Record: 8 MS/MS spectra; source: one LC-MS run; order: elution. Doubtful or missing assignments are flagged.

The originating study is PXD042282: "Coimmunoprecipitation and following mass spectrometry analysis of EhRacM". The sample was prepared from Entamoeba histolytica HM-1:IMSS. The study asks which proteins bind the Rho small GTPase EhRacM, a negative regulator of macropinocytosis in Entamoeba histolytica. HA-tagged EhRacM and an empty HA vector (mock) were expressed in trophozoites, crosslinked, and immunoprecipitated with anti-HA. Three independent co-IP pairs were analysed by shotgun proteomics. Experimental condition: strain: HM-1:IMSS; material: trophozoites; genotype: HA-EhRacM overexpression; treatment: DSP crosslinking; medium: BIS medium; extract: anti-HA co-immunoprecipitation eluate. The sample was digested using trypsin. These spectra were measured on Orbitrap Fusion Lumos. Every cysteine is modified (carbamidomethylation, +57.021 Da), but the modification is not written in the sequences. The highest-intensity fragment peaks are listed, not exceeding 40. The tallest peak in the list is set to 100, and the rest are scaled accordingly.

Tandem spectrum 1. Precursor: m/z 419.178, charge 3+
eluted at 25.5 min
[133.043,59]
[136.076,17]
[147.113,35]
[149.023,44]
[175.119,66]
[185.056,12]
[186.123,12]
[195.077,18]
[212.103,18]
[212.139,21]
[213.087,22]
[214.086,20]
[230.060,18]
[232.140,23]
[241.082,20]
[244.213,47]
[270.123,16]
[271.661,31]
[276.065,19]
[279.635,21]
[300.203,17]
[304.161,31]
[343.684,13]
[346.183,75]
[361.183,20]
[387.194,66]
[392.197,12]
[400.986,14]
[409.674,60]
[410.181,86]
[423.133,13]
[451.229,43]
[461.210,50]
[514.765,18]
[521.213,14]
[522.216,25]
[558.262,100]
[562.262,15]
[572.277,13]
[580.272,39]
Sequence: CDFM[+15.9949]KPN[+0.9840]GNR - 0.98
PTMs: oxidation on M4 and deamidation on N7 | Species: Entamoeba histolytica | Neutral mass: 1254.512 Da
Fragment annotation: 133.043 a1; 175.119 y1; 276.065 b2; 279.635 y5^2; 343.684 y6^2; 346.183 y3; 423.133 b3; 461.210 y4; 558.262 y5

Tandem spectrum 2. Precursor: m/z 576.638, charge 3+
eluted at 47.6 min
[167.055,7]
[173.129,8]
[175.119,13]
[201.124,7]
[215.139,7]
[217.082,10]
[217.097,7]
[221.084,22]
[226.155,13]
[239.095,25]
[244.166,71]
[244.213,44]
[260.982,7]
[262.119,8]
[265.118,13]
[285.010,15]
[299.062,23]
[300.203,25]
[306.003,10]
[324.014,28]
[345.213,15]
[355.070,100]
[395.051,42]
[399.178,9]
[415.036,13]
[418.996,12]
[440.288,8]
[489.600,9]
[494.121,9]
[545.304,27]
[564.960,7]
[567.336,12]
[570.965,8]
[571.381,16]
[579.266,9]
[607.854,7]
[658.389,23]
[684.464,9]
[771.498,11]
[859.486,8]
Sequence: FNHN[+0.9840]GKEESILLTPK - 0.98
PTMs: deamidation on N4 | Neutral mass: 1726.892 Da
Fragment annotation: 226.155 y2-H2O; 244.166 y2; 262.119 b2; 345.213 y3; 399.178 b3; 440.288 y4-H2O; 489.600 y13^3; 570.965 precursor-NH3^3; 571.381 y5; 579.266 b10^2; 607.854 y11^2; 684.464 y6; 771.498 y7

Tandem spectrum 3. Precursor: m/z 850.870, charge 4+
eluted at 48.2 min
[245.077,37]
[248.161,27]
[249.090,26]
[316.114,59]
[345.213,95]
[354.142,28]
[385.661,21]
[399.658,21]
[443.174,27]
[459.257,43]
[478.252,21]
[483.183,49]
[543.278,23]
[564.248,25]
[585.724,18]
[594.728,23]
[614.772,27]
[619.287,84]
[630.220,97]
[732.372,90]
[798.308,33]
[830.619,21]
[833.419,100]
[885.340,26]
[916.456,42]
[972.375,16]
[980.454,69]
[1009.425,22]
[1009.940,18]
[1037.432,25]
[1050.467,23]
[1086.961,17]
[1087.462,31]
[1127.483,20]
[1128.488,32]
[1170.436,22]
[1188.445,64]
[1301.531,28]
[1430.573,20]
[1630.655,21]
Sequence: SEHEM[+15.9949]PASSSEIEEAKEEGVTM[+31.9898]MTLCNPTK - 0.60; or SEHEM[+15.9949]PASSSEIEEAKEEGVTMM[+31.9898]TLCNPTK - 0.30
Species: Entamoeba histolytica | Neutral mass: 3399.451 Da
Fragment annotation, assuming the first: 248.161 y2; 316.114 EEG internal; 345.213 y3; 354.142 b3; 399.658 b7^2; 443.174 b8^2; 459.257 y4; 483.183 b4; 564.248 y9^2; 585.724 b11-H2O^2; 594.728 b11^2; 614.772 y10^2; 619.287 y5; 630.220 b5; 732.372 y6; 798.308 b7; 833.419 y7; 885.340 b8; 972.375 b9; 1037.432 b19^2; 1050.467 y18^2; 1086.961 b20^2; 1087.462 b20^2 13C; 1127.483 y9; 1128.488 b21-H2O^2; 1170.436 b11-H2O; 1188.445 b11; 1301.531 b12; 1430.573 b13; 1630.655 b15

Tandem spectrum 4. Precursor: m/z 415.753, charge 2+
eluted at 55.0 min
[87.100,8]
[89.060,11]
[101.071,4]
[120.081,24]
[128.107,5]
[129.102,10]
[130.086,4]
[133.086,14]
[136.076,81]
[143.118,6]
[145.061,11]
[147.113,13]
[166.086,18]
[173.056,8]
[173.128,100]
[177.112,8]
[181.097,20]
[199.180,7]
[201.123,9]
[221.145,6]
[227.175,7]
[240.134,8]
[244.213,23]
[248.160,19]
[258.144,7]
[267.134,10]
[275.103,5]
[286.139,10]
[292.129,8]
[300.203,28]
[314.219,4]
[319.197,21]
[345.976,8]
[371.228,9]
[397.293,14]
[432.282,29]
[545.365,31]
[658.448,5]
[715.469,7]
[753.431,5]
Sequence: N[+0.9840]GLLLATK - 0.99
PTMs: deamidation on N1 | Species: Entamoeba histolytica | Neutral mass: 829.491 Da
Fragment annotation: 129.102 y1-H2O; 130.086 y1-NH3; 145.061 a2; 147.113 y1; 173.056 b2; 248.160 y2; 258.144 a3; 286.139 b3; 319.197 y3; 432.282 y4; 545.365 y5; 658.448 y6; 715.469 y7

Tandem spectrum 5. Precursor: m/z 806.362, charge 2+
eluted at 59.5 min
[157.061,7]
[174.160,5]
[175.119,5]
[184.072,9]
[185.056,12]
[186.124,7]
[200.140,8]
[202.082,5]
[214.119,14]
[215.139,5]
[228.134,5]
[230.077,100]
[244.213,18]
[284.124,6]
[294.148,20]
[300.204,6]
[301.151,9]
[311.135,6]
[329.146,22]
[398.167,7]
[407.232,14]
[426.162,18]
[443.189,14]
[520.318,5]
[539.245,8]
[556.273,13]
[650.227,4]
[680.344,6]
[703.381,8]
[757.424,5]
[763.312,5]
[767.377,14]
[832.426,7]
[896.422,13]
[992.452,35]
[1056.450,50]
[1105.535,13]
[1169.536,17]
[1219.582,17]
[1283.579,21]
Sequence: NN[+0.9840]VNICESCLLM[+15.9949]K - 0.75; or N[+0.9840]NVNICESCLLM[+15.9949]K - 0.25
Species: Entamoeba histolytica | Neutral mass: 1610.709 Da
Fragment annotation, assuming the first: 186.124 VN-CO internal; 200.140 NI-CO internal; 202.082 a2; 214.119 VN internal; 228.134 NI internal; 230.077 b2; 294.148 y2; 301.151 a3; 311.135 b3-H2O; 329.146 b3; 407.232 y3; 426.162 b4-NH3; 443.189 b4; 520.318 y4; 539.245 b5-NH3; 556.273 b5; 680.344 y5; 703.381 y6-CH4SO; 767.377 y6; 832.426 y7-CH4SO; 896.422 y7; 992.452 y8-CH4SO; 1056.450 y8; 1105.535 y9-CH4SO; 1169.536 y9; 1219.582 y10-CH4SO; 1283.579 y10

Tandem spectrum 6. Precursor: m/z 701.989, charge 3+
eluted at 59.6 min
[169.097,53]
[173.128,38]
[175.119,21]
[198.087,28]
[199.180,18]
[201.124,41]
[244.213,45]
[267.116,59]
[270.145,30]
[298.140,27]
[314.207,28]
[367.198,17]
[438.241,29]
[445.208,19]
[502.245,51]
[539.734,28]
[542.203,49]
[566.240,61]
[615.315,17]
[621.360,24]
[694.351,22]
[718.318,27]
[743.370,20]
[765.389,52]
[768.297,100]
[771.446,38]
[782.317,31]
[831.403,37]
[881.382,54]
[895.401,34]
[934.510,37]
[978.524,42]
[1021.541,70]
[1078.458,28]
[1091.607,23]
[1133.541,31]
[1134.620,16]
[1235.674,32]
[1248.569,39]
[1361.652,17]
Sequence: HAM[+15.9949]ADPEIQSILTDPMM[+31.9898]R - 0.20; or HAM[+15.9949]ADPEIQSILTDPM[+31.9898]MR - 0.20; or none of these - 0.60
Neutral mass: 2102.945 Da
Fragment annotation, assuming the first: 175.119 y1; 314.207 SIL internal; 539.734 b10-H2O^2; 542.203 b5; 566.240 y4; 768.297 b7; 782.317 y6; 881.382 b8; 895.401 y7; 1078.458 b10-H2O

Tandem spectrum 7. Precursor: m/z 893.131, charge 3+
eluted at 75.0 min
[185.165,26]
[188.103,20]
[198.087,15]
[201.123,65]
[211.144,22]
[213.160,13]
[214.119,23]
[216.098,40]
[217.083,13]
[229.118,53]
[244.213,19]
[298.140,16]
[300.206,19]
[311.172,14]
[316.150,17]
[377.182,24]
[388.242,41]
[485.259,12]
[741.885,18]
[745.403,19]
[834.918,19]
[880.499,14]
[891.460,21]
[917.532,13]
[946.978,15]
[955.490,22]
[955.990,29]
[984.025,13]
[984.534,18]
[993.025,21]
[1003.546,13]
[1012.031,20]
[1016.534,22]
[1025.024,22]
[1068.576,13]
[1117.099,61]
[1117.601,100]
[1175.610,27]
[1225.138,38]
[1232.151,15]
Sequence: VESEPLIQLADNTPLTNPEIN[+0.9840]GRR - 0.85; or none of these - 0.15
PTMs: deamidation on N21 | Neutral mass: 2676.371 Da
Fragment annotation: 188.103 NT-CO internal; 198.087 NT-H2O internal; 201.123 a2; 211.144 PL internal; 216.098 NT internal; 217.083 ES internal; 229.118 b2; 298.140 b3-H2O; 316.150 b3; 388.242 y3; 485.259 y4-H2O; 741.885 y13^2; 834.918 y15^2; 891.460 y16^2; 946.978 y17-NH3^2; 955.490 y17^2; 955.990 y17^2 13C; 1012.031 y18^2; 1068.576 y19^2; 1117.099 y20^2; 1117.601 y20^2 13C; 1225.138 y22^2

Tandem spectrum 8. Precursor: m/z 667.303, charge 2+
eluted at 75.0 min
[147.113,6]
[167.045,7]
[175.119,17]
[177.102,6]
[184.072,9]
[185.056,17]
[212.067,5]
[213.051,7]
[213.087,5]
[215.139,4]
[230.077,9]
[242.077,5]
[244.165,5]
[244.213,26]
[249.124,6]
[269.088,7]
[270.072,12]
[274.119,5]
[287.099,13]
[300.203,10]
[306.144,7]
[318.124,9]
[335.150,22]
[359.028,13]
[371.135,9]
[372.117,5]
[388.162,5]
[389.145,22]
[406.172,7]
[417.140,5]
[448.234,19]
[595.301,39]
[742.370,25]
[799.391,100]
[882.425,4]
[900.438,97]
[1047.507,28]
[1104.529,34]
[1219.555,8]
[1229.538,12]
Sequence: NN[+0.9840]GFTGFFICR - 0.95
PTMs: deamidation on N2 | Species: Entamoeba histolytica | Neutral mass: 1332.591 Da
Fragment annotation: 175.119 y1; 212.067 b2-H2O; 213.051 b2-NH3; 230.077 b2; 249.124 FT internal; 269.088 b3-H2O; 270.072 b3-NH3; 287.099 b3; 306.144 GFT internal; 318.124 y2-NH3; 335.150 y2; 417.140 b4-NH3; 448.234 y3; 595.301 y4; 742.370 y5; 799.391 y6; 882.425 y7-H2O; 900.438 y7; 1047.507 y8; 1104.529 y9; 1219.555 y10